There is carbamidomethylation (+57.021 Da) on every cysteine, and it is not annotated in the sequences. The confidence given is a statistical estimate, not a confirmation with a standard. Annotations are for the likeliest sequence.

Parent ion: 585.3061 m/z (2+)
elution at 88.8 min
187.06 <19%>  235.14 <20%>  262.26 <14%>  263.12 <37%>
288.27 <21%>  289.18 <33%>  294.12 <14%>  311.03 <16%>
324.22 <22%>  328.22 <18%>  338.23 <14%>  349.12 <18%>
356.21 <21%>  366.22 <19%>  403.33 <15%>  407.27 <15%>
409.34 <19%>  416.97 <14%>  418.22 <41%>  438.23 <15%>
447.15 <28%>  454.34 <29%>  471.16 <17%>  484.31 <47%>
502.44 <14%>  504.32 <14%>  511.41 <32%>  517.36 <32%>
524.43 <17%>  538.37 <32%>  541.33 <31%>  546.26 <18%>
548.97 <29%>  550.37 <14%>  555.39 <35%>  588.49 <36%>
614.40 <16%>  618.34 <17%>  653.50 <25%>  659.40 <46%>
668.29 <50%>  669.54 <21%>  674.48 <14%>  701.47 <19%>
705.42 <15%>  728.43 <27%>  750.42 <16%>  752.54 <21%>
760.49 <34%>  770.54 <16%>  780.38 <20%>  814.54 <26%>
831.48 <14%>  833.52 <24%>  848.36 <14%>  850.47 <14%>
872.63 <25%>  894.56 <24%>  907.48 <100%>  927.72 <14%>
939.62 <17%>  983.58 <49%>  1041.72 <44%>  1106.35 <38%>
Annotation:
289.18,y2
418.22,y3
517.36,y4
588.49,y5
659.40,y6
760.49,y7
907.48,y8
454.34,y8^2+
263.12,b2
511.41,b4
653.50,b6
752.54,b7
235.14,a2
Match: VYFTAAVENR (confident)
Mods: none; Calculated monoisotopic mass: 1168.5877 Da; Intensity explained: 30%; Bonds covered: 7 of 9; Neutral mass: 1168.598 Da; Order taken from the database: V1-Y2, N9-R10

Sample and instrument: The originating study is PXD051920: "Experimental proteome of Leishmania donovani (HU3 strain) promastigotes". Derived from Leishmania donovani. Deep proteome profiling of Leishmania donovani HU3 promastigotes used for proteogenomic re-annotation of the genome, including new protein-coding genes, N-terminal extensions and post-translational modifications. A single cultured sample was digested by different procedures (S-Trap or in-gel, trypsin or chymotrypsin) and analysed by LC-MS/MS; there are no experimental groups. Conditions of this sample: strain: HU3; material: promastigote cells; time: mid-logarithmic growth phase; medium: RPMI with 10% fetal bovine serum and hemin. Proteins were proteolysed with trypsin. Instrument = LTQ Orbitrap Velos. MS2 resolution: low (0.5 m/z tolerance).